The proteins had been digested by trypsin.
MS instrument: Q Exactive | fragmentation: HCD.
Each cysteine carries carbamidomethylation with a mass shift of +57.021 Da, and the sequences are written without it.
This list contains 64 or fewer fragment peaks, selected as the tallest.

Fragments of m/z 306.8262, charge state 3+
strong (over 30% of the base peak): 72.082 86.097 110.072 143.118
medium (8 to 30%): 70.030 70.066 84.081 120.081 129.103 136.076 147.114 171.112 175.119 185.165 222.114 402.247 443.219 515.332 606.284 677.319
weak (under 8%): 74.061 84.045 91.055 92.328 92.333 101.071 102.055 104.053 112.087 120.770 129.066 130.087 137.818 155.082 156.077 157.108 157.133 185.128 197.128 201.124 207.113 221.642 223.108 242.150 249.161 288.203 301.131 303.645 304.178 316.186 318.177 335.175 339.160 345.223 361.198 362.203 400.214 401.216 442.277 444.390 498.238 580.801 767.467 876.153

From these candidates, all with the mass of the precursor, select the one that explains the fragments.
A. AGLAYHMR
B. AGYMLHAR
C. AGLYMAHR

The answer is A.

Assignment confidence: 0.99
What each peak is:
86.097 imm L/I
101.071 a2
104.053 imm M
110.072 imm H
112.087 imm R-NH3
129.066 b2
136.076 imm Y
143.118 int(GL-CO)
157.108 y1-H2O
157.133 int(LA-CO)
171.112 int(GL)
175.119 y1
185.128 int(LA)
222.114 y3²⁺
242.150 b3
301.131 int(YH)
303.645 y4²⁺
339.160 y5²⁺
443.219 y3
606.284 y4
677.319 y5